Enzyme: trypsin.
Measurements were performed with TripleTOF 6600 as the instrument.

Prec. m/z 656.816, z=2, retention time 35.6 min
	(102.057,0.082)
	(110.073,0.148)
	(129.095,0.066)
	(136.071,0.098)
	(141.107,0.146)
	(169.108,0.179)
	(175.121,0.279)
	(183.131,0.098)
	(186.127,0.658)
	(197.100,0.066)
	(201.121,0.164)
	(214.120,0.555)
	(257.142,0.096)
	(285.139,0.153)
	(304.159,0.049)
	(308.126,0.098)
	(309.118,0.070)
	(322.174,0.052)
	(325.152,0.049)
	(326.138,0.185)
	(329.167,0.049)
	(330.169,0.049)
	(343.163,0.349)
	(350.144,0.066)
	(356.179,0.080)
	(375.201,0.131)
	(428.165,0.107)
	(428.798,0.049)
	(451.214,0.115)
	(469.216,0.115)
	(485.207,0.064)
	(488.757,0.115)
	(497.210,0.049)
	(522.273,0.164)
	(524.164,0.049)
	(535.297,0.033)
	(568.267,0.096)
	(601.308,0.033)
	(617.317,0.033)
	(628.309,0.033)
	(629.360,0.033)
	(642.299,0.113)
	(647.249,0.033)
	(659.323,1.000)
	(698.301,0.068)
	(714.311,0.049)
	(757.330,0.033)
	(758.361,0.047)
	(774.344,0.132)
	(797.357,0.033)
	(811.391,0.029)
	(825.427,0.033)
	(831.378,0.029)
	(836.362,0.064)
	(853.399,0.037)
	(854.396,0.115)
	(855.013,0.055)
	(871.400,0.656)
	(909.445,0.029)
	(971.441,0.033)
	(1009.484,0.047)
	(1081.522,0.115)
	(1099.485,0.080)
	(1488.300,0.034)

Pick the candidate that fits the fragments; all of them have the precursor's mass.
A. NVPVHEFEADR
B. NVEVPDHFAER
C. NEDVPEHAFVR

B. Totals of matched b and y ions: 2 for A, 11 for B and 2 for C.

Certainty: 0.99
Peak identities:
y1: 175.121
y2: 304.159
y3: 375.201
y4: 522.273
y5: 659.323
y5(2+): 330.169
y6: 774.344
y7: 871.400
b2: 214.120
b3: 343.163
b9: 1009.484
y5-NH3: 642.299
y6-NH3: 757.330
y7-H2O: 853.399
y7-NH3: 854.396
y9-H2O: 1081.522
b3-H2O: 325.152
b3-NH3: 326.138
a2: 186.127
internal-HF-CO: 257.142
internal-HF: 285.139
immonium H: 110.073